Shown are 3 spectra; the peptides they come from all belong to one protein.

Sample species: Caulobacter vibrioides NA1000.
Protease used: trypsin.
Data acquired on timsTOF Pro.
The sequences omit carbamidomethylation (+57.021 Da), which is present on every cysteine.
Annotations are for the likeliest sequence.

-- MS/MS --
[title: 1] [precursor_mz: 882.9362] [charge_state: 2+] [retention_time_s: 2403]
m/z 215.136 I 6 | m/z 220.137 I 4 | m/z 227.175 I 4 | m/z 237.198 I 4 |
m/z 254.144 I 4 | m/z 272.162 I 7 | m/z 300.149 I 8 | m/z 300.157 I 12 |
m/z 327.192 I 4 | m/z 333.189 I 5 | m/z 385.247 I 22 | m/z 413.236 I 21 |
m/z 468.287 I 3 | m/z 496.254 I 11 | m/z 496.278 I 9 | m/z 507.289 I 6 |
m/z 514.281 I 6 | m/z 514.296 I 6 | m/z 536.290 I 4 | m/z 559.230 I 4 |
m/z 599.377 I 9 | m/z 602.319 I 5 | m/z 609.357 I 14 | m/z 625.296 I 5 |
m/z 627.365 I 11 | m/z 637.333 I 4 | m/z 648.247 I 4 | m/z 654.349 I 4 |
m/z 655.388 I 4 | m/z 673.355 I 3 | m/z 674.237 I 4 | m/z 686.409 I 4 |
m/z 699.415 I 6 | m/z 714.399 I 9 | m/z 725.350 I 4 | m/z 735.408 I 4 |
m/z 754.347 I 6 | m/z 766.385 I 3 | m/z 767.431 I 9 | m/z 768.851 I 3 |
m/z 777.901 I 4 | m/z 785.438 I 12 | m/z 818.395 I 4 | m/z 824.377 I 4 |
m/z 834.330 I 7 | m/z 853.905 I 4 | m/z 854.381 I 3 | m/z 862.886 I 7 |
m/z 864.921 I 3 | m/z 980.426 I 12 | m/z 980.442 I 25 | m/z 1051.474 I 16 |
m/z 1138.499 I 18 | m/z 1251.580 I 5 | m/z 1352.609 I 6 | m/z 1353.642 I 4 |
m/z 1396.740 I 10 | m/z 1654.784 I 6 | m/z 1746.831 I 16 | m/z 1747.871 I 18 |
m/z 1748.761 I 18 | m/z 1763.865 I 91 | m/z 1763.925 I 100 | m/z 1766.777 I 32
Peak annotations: y2 +WK at 333.19, y3 +Y at 496.25, y4 +E at 625.30, y5 +E at 754.35, y7 +PE at 980.44, y8 +A at 1051.47, y9 +S at 1138.50, y10 +L at 1251.58, b3 +LEG at 300.16, b4 +L at 413.24, b5 +T at 514.28, b6 +L at 627.37, b7 +S at 714.40, b8 +A at 785.44, b5-H2O at 496.28, b6-H2O at 609.36, b8-H2O at 767.43, a2 at 215.14, a3 at 272.16, a6 at 599.38, a7 at 686.41, int(PEEEY) at 648.25, int(PEEEYW) at 834.33
Best hit: LEGLTLSAPEEEYWK
Probability: 99%

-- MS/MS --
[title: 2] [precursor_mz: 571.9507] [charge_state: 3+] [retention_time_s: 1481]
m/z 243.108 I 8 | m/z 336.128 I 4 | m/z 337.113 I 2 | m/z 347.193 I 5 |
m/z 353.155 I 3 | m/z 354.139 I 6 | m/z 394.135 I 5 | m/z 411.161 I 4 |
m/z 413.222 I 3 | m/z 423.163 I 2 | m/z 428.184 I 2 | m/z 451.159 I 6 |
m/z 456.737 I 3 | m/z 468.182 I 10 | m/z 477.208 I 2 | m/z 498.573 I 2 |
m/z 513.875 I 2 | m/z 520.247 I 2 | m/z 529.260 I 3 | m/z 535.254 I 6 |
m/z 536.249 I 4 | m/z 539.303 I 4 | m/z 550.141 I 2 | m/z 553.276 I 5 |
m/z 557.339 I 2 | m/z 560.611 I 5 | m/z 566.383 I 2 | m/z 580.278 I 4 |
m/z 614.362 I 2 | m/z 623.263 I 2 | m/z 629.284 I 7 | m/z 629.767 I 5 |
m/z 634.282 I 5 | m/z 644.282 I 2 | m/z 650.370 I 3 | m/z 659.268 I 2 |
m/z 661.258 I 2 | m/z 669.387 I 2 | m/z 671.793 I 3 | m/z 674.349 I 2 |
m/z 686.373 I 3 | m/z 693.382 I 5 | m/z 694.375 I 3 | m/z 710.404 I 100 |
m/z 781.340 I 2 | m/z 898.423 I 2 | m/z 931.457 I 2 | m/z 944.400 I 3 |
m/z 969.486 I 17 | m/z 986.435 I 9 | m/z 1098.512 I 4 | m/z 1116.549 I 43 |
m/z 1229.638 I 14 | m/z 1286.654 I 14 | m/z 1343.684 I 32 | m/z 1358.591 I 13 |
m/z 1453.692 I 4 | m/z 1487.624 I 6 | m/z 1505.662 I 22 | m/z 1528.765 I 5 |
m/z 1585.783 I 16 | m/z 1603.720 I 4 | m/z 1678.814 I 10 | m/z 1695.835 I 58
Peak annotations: y7 at 710.40, y8(2+) +D at 413.22, y9(2+) +S at 456.74, y10 +G at 969.49, y11 +F at 1116.55, y12 +L at 1229.64, y13 +G at 1286.65, y14 +G at 1343.68, y16 +GQ at 1528.77, y17 +G at 1585.78, b3 +QGG at 243.11, b5 +QG at 428.18, y5-NH3 at 539.30, y7-NH3 at 693.38, y7-NH3(2+) at 347.19, b4-H2O at 353.16, b4-NH3 at 354.14, b5-NH3 at 411.16, b6-NH3 at 468.18, b7-H2O at 580.28, b11-H2O at 986.44
Best hit: QGGQGGLFGSDPGAGRPR
Probability: 99%

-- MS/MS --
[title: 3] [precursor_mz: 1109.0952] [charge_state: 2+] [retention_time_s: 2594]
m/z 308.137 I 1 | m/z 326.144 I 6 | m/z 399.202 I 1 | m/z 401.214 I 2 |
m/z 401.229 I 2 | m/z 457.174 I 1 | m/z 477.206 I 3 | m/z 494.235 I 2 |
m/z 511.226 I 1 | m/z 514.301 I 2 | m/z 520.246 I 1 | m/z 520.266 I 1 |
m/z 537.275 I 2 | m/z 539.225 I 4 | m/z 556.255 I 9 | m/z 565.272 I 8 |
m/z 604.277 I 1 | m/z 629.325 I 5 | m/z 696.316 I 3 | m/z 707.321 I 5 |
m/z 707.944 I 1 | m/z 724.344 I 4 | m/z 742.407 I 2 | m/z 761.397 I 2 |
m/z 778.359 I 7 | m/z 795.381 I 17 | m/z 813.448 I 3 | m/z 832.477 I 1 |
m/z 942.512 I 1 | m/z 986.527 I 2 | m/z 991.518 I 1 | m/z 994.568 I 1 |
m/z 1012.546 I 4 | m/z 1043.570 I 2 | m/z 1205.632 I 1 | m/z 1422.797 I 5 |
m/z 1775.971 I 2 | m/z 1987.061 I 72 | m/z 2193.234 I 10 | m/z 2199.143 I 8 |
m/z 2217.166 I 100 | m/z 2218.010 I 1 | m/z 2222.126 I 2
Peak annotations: y3 +EPR at 401.21, y4 +L at 514.30, y5 +D at 629.33, y6 +I at 742.41, y7 +A at 813.45, y9 +AQ at 1012.55, y13 at 1422.80, y17 at 1775.97, y19 +PN at 1987.06, y20(2+) +V at 1043.57, b5 at 556.26, b7 +PA at 724.34, b8 +A at 795.38, b12 at 1205.63, b5-NH3 at 539.23, b7-NH3 at 707.32, b8-NH3 at 778.36, prec at 2217.17, int(PNN) at 326.14, int(PNNPA) at 494.24, int(PNNPAA) at 565.27
Best hit: MVPNNPAAPVTLAQAIDLEPR
Probability: 90%

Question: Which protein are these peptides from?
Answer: DNA polymerase III subunit alpha (dnaE1, B8GWS6).

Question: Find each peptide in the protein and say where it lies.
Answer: LEGLTLSAPEEEYWK (312-326), MVPNNPAAPVTLAQAIDLEPR (465-485), QGGQGGLFGSDPGAGRPR (909-926).

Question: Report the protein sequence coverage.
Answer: A total of 54 of 1143 residues (5%).